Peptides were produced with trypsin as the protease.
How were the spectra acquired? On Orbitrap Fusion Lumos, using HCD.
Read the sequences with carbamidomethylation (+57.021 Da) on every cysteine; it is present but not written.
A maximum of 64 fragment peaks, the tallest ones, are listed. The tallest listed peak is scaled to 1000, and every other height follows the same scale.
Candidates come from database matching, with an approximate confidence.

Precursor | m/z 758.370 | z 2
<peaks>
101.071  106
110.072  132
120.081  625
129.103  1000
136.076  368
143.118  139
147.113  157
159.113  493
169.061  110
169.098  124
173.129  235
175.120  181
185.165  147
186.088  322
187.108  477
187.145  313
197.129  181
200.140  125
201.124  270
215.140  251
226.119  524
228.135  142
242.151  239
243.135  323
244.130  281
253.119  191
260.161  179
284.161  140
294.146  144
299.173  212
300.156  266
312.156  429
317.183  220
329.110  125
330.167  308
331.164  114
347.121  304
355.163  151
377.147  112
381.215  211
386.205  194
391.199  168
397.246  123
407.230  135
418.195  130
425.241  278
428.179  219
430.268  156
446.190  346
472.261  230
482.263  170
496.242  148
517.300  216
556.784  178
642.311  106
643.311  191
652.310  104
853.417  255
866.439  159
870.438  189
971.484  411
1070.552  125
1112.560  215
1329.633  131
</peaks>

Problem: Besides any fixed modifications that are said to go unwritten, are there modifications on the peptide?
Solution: The answer is no.

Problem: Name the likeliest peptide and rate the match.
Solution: VSGSDVTLNFDKFS
Confidence: 99%

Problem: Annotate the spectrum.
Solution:
* 120.081 = imm(F)
* 159.113 = a2
* 169.098 = b2-H2O
* 187.108 = b2
* 226.119 = b3-H2O
* 244.130 = b3
* 253.119 = y2
* 331.164 = b4
* 347.121 = int. SGSD
* 377.147 = int. NFD
* 381.215 = y3
* 391.199 = int. FDK
* 418.195 = a5
* 428.179 = b5-H2O
* 446.190 = b5
* 496.242 = y4
* 643.311 = y5
* 853.417 = y7-NH3
* 870.438 = y7
* 971.484 = y8
* 1070.552 = y9
* 1329.633 = y12

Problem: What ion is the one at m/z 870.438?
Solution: Peak at m/z 870.438, assigned y7: the last 7 residues (LNFDKFS), charge 1+.

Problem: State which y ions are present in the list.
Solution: y2, y3, y4, y5, y7, y8, y9 and y12.

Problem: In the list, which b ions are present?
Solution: b2, b3, b4 and b5.

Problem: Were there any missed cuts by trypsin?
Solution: 1 found, after K12.